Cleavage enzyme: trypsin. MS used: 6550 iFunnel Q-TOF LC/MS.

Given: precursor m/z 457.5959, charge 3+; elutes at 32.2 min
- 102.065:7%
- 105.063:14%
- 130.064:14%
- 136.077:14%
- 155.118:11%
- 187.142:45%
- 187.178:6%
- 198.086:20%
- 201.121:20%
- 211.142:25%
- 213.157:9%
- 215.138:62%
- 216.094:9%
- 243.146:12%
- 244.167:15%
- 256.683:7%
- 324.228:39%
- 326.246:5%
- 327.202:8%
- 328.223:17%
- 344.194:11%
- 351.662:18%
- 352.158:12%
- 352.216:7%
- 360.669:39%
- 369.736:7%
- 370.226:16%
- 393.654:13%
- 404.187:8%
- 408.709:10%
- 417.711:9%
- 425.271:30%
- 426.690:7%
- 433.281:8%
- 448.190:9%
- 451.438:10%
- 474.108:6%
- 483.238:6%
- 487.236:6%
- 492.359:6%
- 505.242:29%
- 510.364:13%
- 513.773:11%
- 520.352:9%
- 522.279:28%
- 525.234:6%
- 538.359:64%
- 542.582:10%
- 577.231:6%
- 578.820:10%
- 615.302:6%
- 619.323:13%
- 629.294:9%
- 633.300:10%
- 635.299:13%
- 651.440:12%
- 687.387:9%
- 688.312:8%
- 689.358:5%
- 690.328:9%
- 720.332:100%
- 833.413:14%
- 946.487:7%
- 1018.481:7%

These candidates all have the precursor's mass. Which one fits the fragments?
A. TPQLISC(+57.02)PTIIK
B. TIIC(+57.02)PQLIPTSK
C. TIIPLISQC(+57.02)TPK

TIIPLISQC(+57.02)TPK, listed as C. b and y ions that find a matching peak: 1 for A, 4 for B and 13 for C.

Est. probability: 0.99
Fragment assignments: 187.142: a2, 198.086: int SQ-H2O, 201.121: int IS, 211.142: int IP, 215.138: b2, 216.094: int SQ, 244.167: y2, 324.228: int IIP, 327.202: y3-H2O, 328.223: b3, 351.662: y6-H2O++, 352.158: y6-NH3++, 360.669: y6++, 425.271: b4, 487.236: y4-H2O, 505.242: y4, 510.364: a5, 520.352: b5-H2O, 522.279: y9++, 538.359: b5, 578.820: y10++, 633.300: y5, 651.440: b6, 720.332: y6, 833.413: y7